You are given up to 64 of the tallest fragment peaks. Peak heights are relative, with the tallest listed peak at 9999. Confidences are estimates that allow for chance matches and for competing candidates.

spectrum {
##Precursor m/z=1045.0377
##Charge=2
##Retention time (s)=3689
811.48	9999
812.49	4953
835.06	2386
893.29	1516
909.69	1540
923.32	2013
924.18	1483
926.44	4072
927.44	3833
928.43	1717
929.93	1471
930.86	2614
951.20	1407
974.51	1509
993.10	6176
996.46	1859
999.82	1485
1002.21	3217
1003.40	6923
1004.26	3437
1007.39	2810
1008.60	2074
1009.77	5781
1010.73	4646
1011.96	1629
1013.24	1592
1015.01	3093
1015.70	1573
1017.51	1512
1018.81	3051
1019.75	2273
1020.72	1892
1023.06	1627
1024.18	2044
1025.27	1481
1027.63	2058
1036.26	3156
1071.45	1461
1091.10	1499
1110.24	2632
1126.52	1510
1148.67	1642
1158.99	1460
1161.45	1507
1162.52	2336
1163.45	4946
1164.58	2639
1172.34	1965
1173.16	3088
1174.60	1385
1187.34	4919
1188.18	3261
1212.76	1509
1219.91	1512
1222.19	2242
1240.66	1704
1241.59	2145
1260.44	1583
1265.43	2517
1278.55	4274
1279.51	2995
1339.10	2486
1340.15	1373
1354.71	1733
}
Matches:
- DDYKTLINAEDPPMIVVR	probable, 90%
Modifications: none
Calculated monoisotopic mass: 2088.0561 Da
Precursor mass error: +2.3 ppm
Matched intensity: 26%
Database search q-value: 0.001
Order taken from the database: D1-I7, A9-E10, P12-R18
Ion assignments: 811.48 -> y7, 812.49 -> y7 isotope, 1163.45 -> b10, 1278.55 -> b11, 926.44 -> y8, 1036.26 -> prec-H2O++, 1279.51 -> b11 isotope, 1164.58 -> b10 isotope, 1240.66 -> y11, 1260.44 -> b11-H2O, 1017.51 -> b9-NH3, 1126.52 -> y10

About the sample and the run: Species sampled: Mus musculus. Recorded for this sample: material: pulmonary artery smooth muscle cells; genotype: BMPR2 mutant, PERK conditional knockout; treatment: hypoxia. Proteins were subjected to digestion with trypsin. The experiment used Orbitrap Fusion ETD as its mass spectrometer. The fragment scans are low resolution (about ±0.5 m/z).